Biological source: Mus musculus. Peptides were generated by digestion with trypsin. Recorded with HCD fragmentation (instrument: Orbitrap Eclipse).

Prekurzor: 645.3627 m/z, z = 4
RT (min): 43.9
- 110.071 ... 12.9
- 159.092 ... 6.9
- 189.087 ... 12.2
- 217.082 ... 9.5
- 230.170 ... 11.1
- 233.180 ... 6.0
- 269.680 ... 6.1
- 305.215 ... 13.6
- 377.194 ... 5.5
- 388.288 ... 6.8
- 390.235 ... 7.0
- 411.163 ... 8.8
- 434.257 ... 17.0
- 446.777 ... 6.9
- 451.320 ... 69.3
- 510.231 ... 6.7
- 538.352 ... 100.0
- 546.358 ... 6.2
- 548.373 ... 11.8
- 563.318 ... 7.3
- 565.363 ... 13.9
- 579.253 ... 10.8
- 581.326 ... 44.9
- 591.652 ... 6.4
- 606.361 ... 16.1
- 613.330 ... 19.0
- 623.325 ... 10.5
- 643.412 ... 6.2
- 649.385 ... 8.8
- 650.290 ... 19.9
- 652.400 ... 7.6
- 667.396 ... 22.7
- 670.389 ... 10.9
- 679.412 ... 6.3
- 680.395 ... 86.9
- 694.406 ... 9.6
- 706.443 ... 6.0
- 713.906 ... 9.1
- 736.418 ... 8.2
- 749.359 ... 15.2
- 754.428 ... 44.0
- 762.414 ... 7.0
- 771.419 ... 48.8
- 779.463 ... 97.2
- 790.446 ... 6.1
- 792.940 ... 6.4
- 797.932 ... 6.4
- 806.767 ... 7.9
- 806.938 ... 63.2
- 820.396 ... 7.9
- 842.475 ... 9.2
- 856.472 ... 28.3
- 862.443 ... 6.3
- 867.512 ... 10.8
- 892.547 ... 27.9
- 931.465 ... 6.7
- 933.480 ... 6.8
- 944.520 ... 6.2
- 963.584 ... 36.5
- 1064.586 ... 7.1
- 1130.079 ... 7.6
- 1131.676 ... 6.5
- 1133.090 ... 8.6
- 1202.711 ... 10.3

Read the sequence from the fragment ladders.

The precursor at m/z 645.3627 with charge 4+ has a neutral mass of 2577.422 Da.

y fragments, read from the C-terminus, starting with one water and one proton (19.018):
y1 451.320: +432.302 = K(+304.21)
y2 538.352: +87.032 = S
y3 667.396: +129.044 = E
y4 754.428: +87.032 = S
y5 867.512: +113.084 = L/I
MH+ - last y ion: 1710.92 = an unread stretch

Reading the b ions from the N-terminus, with a proton (1.007) as the start:
b1 434.257: +433.250 = E with the terminal +304.21
b2 581.326: +147.069 = F
b3 680.395: +99.069 = V
b4 779.463: +99.068 = V
b5 892.547: +113.084 = L/I
b6 963.584: +71.037 = A
b8 1131.676: +168.092 = possibly A + P
b9 1202.711: +71.035 = A

From b 1202.711, y 867.512 and the neutral mass: 509.21 = an unread stretch

These steps get as far as (tmtpro)-EFVVLA[168.092 Da]A[509.21 Da]LSESK(tmtpro), leaving the gaps open. Mass does not tell L from I, so L stands for either.

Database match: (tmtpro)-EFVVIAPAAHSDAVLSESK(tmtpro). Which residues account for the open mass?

- PA: calculated 168.090, observed 168.092
- HSDAV: calculated 509.223, observed 509.21
Peptide mass: 2577.430 Da (calculated).

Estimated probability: 0.99
Fragment matches:
110.071  immonium H
189.087  internal SE-CO
217.082  internal SE
269.680  y2^2
305.215  whole tag
377.194  internal PAAH
411.163  internal AHSD
434.257  b1
451.320  y1
538.352  y2
563.318  b2-H2O
579.253  internal PAAHSD
581.326  b2
649.385  y3-H2O
652.400  a3
667.396  y3
670.389  b10^2
680.395  b3
713.906  b11^2
736.418  y4-H2O
754.428  y4
762.414  b12-H2O^2
771.419  b12^2
779.463  b4
797.932  b13-H2O^2
806.938  b13^2
856.472  b14^2
867.512  y5
892.547  b5
963.584  b6
1131.676  b8
1202.711  b9